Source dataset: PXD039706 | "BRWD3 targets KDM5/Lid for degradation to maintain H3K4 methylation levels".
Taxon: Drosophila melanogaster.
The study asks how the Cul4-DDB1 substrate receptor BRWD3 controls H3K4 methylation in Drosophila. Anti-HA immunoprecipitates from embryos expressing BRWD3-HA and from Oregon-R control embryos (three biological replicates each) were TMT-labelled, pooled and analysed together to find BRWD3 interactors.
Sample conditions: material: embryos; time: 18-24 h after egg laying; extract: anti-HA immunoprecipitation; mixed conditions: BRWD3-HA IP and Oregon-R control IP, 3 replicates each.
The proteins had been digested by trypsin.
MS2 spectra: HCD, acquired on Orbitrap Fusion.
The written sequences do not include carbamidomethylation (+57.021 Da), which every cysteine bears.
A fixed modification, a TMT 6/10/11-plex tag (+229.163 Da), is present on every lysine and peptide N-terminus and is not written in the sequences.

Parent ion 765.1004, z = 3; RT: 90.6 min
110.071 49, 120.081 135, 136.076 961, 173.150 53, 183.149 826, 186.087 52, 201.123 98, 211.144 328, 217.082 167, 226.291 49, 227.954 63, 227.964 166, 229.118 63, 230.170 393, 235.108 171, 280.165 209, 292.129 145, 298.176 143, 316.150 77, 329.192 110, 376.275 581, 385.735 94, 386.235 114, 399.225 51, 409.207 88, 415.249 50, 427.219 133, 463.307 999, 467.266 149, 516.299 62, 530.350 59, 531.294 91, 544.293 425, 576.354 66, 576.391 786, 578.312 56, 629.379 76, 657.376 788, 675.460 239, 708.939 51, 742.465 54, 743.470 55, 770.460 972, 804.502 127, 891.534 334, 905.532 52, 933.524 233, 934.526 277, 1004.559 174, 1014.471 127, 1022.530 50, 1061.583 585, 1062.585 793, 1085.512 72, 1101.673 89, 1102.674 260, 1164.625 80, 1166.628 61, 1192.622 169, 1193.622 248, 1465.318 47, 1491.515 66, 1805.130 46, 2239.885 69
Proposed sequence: GQELIYAGMPISEVLSK
Certainty: 99%
Also possible: none
Modifications: only the fixed ones
Backbone bonds with an ion: 14 of 16
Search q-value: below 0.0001
Matched peaks: 136.076 Y immonium, 183.149 int PI-CO, 201.123 int IS, 211.144 int PI, 217.082 int SE, 229.118 int EV, 230.170 whole tag, 235.108 int YA, 280.165 int PIS-H2O, 292.129 int YAG, 298.176 int PIS, 316.150 int SEV, 376.275 y1, 415.249 b2, 427.219 int PISE, 463.307 y2, 516.299 a3, 544.293 b3, 576.391 y3, 629.379 a4, 657.376 b4, 675.460 y4, 742.465 a5, 770.460 b5, 804.502 y5, 891.534 y6, 905.532 a6, 933.524 b6, 934.526 b6 isotope, 1004.559 b7, 1061.583 b8, 1101.673 y8, 1164.625 a9, 1192.622 b9, 1193.622 b9 isotope